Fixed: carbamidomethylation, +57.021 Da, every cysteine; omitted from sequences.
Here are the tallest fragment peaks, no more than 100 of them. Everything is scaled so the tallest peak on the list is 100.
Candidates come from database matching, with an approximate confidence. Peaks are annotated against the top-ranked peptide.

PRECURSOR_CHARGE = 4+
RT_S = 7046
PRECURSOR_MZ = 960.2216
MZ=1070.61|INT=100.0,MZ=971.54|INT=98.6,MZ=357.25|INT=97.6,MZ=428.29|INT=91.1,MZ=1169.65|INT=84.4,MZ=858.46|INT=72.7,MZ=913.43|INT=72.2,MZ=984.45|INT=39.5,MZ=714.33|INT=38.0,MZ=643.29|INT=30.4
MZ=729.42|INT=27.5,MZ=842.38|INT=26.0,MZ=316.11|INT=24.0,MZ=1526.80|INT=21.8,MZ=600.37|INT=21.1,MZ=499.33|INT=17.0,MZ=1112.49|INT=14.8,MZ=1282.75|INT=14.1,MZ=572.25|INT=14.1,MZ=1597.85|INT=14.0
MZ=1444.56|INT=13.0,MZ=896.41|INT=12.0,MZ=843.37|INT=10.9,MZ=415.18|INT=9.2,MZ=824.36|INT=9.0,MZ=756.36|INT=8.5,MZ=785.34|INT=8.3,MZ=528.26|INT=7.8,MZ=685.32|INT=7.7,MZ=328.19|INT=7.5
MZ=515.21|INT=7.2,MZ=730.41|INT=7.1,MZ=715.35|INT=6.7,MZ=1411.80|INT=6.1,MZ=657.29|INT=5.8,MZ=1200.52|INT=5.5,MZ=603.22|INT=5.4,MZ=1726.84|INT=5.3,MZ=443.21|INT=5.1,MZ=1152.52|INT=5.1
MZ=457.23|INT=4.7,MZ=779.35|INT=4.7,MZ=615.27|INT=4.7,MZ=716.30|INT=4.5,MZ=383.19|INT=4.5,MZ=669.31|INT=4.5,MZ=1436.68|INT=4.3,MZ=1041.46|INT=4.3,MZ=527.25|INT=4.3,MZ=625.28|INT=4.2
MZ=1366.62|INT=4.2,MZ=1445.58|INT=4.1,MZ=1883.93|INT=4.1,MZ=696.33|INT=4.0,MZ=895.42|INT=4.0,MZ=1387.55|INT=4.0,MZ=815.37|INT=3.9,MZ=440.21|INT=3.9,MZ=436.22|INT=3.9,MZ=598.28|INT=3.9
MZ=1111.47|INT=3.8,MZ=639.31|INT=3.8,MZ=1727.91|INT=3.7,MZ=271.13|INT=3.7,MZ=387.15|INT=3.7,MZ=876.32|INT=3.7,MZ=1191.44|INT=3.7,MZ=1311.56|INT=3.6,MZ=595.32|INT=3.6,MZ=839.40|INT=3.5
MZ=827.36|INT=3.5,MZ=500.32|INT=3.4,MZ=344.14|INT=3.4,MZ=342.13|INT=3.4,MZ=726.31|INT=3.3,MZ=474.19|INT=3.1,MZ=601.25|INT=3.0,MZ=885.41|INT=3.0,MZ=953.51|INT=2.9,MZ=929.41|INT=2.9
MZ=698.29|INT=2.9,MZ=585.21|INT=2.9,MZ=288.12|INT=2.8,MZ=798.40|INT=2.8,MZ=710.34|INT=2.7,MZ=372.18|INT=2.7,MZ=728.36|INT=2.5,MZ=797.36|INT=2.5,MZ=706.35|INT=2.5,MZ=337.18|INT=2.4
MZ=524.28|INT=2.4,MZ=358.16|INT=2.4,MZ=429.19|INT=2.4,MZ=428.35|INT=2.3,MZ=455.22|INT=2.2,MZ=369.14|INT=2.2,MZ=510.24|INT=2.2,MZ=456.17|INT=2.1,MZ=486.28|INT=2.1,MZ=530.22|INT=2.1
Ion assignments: y3 +PIK (357.25), y4 +A (428.29), y5 +A (499.33), y6 +T (600.37), y7 +E (729.42), y8 +E (858.46), y9 +I (971.54), y9^2+ (486.28), y10 +V (1070.61), y12 +IV (1282.75), y13 +E (1411.80), y15 +AD (1597.85), b3 +DIV (328.19), b4 +D (443.21), b5 +E (572.25), b6 +A (643.29), b7 +A (714.33), b8 +Q (842.38), b9 +A (913.43), b10 +A (984.45), b15 (1436.68), y9-H2O (953.51), b6-H2O (625.28), b8-H2O (824.36), b9-H2O (895.42), b9-NH3 (896.41), b12-NH3 (1152.52), int(ESA) (288.12), int(DEA) (316.11), int(VDE) (344.14), int(DEI) (358.16), int(PVAD) (383.19), int(DEAA) (387.15), int(VDEA) (415.18), int(IVDE) (457.23)
Interpretation: DIVDEAAQAAQGPVADSWESAEADEIVVIEETAAPIK
Posterior probability: 99%
Alternative assignments: none
Modifications: none; Formula: C166H261N41O63; Calculated monoisotopic mass: 3836.8480 Da; Precursor error: +2.4 ppm; Explained intensity: 70%; Backbone bonds with an ion: 20 of 36; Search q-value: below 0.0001; Residues the ladder does not order: D1-V3, Q11-A15, D16-E22, A23-D24, I26-V27, P35-K37

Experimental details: The origin of the sample is Sordaria macrospora. The enzyme used for digestion was trypsin.